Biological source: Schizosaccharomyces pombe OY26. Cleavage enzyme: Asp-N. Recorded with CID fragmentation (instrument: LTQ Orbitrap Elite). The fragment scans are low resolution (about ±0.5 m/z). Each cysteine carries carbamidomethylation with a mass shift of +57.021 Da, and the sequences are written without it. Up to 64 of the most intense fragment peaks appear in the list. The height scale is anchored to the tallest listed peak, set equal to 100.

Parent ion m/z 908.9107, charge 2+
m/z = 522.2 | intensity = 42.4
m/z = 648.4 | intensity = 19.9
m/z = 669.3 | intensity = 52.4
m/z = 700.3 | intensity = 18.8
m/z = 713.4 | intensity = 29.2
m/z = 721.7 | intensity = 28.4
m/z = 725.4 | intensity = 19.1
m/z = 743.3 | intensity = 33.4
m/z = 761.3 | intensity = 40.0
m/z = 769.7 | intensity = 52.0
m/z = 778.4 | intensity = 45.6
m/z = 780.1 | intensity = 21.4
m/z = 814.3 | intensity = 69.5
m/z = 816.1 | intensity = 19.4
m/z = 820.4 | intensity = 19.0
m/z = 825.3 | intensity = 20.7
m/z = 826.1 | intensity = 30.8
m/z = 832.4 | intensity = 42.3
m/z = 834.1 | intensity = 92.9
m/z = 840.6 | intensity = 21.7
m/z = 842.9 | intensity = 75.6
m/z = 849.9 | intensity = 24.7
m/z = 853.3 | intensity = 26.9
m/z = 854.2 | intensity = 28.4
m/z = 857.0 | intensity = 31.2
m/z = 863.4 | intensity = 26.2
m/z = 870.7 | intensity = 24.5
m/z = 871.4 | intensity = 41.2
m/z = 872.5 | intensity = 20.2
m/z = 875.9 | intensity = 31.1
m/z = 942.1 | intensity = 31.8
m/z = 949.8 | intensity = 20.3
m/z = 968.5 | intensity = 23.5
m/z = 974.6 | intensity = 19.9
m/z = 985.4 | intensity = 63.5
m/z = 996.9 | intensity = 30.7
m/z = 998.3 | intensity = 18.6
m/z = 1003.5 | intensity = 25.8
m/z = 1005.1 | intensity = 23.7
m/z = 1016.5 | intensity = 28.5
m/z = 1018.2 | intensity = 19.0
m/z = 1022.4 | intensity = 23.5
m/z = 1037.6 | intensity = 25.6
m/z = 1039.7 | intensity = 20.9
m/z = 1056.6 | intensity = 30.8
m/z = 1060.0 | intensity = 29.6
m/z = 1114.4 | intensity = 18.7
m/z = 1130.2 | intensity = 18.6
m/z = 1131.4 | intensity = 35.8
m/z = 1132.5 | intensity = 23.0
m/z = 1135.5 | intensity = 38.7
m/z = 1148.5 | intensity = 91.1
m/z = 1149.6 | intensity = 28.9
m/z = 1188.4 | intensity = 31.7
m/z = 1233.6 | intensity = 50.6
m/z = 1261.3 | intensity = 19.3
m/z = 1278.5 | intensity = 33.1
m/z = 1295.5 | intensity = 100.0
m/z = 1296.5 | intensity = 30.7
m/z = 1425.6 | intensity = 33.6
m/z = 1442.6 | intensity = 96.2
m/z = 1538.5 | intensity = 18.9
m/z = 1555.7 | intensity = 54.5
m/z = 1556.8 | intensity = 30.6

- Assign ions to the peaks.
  {"522.2": "y4", "669.3": "y5", "832.4": "y6", "1003.5": "y8", "1188.4": "y10", "743.3": "b6", "814.3": "b7", "871.4": "b8", "985.4": "b9", "1148.5": "b10", "1295.5": "b11", "648.4": "b11++", "1442.6": "b12", "1555.7": "b13", "725.4": "b6-H2O", "853.3": "b8-H2O", "778.4": "b13++ or y13-H2O++", "872.5": "b8 13C", "1149.6": "b10 13C", "1296.5": "b11 13C", "1556.8": "b13 13C"}

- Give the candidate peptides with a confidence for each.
  DQEQKNAGNYFFLEN
Probability: 0.99
Not ruled out: none found